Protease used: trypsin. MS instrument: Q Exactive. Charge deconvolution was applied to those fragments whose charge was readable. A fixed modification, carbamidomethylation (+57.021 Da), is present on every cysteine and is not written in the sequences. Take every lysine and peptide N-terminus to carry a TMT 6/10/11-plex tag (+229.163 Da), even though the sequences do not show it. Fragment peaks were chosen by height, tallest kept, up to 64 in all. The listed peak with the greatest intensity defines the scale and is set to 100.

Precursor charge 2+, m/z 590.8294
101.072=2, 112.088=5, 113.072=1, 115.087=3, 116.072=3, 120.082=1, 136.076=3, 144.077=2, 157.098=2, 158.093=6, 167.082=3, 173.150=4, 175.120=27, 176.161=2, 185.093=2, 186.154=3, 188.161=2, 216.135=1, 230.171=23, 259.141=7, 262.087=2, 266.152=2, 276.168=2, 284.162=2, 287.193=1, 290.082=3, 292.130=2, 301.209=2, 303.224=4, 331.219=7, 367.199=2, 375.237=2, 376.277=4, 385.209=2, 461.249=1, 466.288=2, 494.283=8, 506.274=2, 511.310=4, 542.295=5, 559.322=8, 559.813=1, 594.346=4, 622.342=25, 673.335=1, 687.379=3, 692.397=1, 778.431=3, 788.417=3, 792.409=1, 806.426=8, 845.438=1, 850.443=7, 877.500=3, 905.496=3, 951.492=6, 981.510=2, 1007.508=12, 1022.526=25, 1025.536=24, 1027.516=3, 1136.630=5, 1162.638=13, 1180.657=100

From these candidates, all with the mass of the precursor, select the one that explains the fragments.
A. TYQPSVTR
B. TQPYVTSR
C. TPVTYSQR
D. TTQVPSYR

TYQPSVTR, listed as A.

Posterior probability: 99%
Assignments:
- 101.07: immonium Q
- 112.09: immonium R-NH3
- 136.08: immonium Y
- 158.09: y1-NH3
- 175.12: y1
- 230.17: whole tag
- 259.14: y2-NH3
- 266.15: internal-PSV-H2O
- 276.17: y2
- 284.16: internal-PSV
- 303.22: a1
- 331.22: b1
- 375.24: y3
- 385.21: internal-PSVT
- 466.29: a2
- 494.28: b2
- 542.30: y5-NH3
- 559.32: y5
- 594.35: a3
- 622.34: b3
- 687.38: y6
- 778.43: a5
- 788.42: b5-H2O
- 806.43: b5
- 850.44: y7
- 877.50: a6
- 905.50: b6
- 1180.66: prec